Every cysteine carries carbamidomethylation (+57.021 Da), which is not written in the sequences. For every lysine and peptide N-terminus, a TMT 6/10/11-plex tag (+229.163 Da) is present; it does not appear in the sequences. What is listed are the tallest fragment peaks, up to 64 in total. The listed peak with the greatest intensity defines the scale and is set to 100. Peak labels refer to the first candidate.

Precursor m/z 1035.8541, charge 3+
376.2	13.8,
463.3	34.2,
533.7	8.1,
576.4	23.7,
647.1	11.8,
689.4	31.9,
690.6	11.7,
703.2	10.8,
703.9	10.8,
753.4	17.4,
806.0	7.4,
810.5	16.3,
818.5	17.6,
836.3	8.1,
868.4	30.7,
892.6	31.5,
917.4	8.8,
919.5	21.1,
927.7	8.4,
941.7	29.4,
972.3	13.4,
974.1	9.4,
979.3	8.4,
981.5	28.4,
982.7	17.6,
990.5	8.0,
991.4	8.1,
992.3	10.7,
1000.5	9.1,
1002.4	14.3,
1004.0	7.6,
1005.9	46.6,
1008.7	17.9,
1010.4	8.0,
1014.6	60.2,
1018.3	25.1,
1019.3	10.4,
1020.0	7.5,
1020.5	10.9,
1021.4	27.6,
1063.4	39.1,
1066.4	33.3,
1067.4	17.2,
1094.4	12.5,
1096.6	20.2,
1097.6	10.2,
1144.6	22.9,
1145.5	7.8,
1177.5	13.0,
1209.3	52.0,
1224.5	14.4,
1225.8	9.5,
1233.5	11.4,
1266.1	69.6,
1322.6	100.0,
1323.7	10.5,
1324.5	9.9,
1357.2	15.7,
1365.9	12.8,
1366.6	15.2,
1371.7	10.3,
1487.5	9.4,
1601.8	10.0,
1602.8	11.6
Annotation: 376.2 -> y1, 463.3 -> y2, 533.7 -> b6(2+), 576.4 -> y3, 647.1 -> b8(2+), 689.4 -> y4, 690.6 -> y4 13C, 753.4 -> b10(2+), 810.5 -> b11(2+), 818.5 -> y5, 868.4 -> b12(2+), 919.5 -> b5, 941.7 -> b13(2+), 972.3 -> y14(2+), 981.5 -> y6, 982.7 -> y6 13C, 1005.9 -> b14(2+), 1020.5 -> y15(2+), 1063.4 -> b15(2+), 1066.4 -> b6, 1067.4 -> b6 13C, 1094.4 -> y16(2+), 1096.6 -> y7, 1097.6 -> y7 13C, 1144.6 -> b16(2+), 1209.3 -> b17(2+), 1224.5 -> y8, 1266.1 -> b18(2+), 1322.6 -> b19(2+), 1365.9 -> b20(2+), 1371.7 -> y9, 1601.8 -> y11, 1602.8 -> y11 13C
Likeliest peptide: M(+15.99)YEHLFPELVDDFQDYELISK
Posterior probability: 99%
PTMs: oxidation on M1; Molecular formula: C138[13C]8H215N27[15N]2O43S; Theoretical neutral mass: 3104.5458 Da; Precursor error: -1.7 ppm; Backbone bonds with an ion: 15 of 20; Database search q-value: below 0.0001; Observed mass: 3104.540 Da; Residues the ladder does not order: M1-L5, L9-V10

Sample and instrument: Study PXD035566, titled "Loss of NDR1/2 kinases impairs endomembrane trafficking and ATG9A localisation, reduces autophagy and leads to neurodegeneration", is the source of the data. Source species: Mus musculus. Recorded for this sample: strain: C57BL/6J background; material: hippocampus; time: postnatal day 20; extract: total proteome (phospho-enrichment flow-through), high-pH reversed-phase fraction; tmt mix: 5 control and 5 Ndr1/2 double knockout hippocampi; fraction: high-pH fraction 4. Enzyme used for proteolysis: trypsin. Precursors were fragmented using CID; instrument: Orbitrap Eclipse. Fragments were measured at unit resolution, so match them within 0.5 m/z.